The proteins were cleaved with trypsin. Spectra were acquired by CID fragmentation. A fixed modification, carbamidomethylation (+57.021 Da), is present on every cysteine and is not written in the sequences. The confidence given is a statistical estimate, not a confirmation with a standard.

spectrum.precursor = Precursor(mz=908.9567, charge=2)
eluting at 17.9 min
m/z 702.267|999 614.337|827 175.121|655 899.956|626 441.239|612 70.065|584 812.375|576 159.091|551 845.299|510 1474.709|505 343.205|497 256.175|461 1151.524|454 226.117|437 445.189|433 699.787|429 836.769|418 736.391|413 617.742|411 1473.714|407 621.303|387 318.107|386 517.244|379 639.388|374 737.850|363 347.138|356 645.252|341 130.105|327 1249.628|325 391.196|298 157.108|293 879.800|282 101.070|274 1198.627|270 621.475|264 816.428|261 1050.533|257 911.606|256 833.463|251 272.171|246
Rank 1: unidentified